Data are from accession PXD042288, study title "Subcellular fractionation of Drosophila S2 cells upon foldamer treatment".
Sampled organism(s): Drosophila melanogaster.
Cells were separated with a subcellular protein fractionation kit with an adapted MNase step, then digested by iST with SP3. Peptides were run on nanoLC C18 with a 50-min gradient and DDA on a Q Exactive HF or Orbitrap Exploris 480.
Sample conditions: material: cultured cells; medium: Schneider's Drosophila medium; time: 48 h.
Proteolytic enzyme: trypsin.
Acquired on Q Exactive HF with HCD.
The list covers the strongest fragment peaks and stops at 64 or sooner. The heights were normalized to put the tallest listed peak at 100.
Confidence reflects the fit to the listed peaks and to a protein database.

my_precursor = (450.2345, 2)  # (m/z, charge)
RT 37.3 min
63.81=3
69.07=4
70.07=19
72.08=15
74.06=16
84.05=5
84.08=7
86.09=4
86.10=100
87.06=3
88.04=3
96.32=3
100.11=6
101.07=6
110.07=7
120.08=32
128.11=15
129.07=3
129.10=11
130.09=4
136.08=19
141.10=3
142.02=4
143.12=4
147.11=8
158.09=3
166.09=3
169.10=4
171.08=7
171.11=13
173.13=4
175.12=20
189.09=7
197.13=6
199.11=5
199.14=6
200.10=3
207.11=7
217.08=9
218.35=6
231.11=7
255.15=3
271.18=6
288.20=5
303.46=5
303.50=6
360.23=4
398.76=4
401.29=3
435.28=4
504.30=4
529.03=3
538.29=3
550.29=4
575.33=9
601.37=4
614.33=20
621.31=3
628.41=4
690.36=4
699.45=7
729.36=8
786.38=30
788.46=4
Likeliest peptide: IGDYYIR [near certain, 98%]
PTMs: none
Formula: C42H62N10O12
Calculated mass: 898.4549 Da
Precursor error: -0.5 ppm
Intensity explained: 41%
Cleavages seen: 5 of 6
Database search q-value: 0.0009
Measured neutral mass: 898.454 Da
Stretches of unproven order: none
Fragment ions: 86.10 is L/I immonium; 88.04 is D immonium; 136.08 is Y immonium; 143.12 is a2; 158.09 is y1-NH3; 171.11 is b2; 175.12 is y1; 271.18 is y2-NH3; 288.20 is y2; 614.33 is y4; 729.36 is y5; 786.38 is y6